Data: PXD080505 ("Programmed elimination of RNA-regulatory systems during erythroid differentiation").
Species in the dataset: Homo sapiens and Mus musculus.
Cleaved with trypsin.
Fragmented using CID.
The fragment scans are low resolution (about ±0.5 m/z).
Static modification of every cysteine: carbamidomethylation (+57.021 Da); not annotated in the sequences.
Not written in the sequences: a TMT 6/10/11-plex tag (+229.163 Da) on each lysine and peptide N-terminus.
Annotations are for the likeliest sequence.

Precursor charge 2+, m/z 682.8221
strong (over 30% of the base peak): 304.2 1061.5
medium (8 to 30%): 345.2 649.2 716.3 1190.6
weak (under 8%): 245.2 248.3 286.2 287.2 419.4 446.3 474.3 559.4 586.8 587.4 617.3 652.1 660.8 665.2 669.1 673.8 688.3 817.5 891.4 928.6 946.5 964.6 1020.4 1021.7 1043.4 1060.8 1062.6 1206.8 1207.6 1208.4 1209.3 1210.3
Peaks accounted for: 286.2: y2-H2O+, 287.2: y2-NH3+, 304.2: y2+, 345.2: b1+, 419.4: y3+, 446.3: a2+, 474.3: b2+, 587.4: b3+, 649.2: y5+, 688.3: a4+, 716.3: b4+, 817.5: b5+, 891.4: y7+, 946.5: b6+, 1020.4: y8+, 1043.4: b7-H2O+, 1061.5: b7+, 1062.6: b7+ isotope, 1190.6: b8+
Peptide matches:
1. DELETEDER - 0.99
PTMs: only the fixed ones
Formula: C52[13C]4H90N13[15N]O25
Monoisotopic mass: 1363.6306 Da
Cleavages seen: 8 of 8
Order taken from the database: none